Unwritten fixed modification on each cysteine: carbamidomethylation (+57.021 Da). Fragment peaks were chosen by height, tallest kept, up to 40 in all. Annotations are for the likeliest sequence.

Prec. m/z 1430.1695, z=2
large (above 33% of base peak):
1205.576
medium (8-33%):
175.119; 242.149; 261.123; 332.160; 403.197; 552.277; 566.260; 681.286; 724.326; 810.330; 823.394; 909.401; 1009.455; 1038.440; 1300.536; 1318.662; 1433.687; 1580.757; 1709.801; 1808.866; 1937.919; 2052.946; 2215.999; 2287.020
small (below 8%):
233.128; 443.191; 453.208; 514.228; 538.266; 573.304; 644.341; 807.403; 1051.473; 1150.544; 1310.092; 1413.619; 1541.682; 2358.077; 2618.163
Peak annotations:
- y1 +R, 175.119
- y3 +YD, 453.208
- y4 +V, 552.277
- y6 +GD, 724.326
- y7 +V, 823.394
- y9 +GE, 1009.455
- y11 +PV, 1205.576
- y12 +I, 1318.662
- y13 +D, 1433.687
- y14 +F, 1580.757
- y15 +E, 1709.801
- y16 +V, 1808.866
- y17 +E, 1937.919
- y18 +D, 2052.946
- y19 +Y, 2215.999
- y20 +A, 2287.020
- y21 +A, 2358.077
- b2 +LQ, 242.149
- b5 +PYA, 573.304
- b6 +A, 644.341
- b7 +Y, 807.403
- b9 +DE, 1051.473
- b10 +V, 1150.544
- b13 +EFD, 1541.682
- internal PY-CO, 233.128
- internal PY, 261.123
- internal PYA, 332.160
- internal PYAA, 403.197
- internal PYAAY, 566.260
- internal PYAAYD, 681.286
Sequences that fit:
1) LQPYAAYDEVEFDIPVGEVGDVYDR (almost certain)
Mods: none; Chemical formula: C130H187N29O44; Error: -1.5 ppm; Share of listed intensity explained: 85%; Backbone bonds with an ion: 18 of 24; Precursor neutral mass: 2858.324 Da

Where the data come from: Taxonomy: Aquifex aeolicus. Sample conditions: strain: VF5; material: cells; medium: SME mineral medium with thiosulfate under H2/CO2; time: late exponential phase; extract: total protein extract (5% SDS), S-Trap digestion. Digested with trypsin. The instrument was Q Exactive, and the fragmentation method was HCD.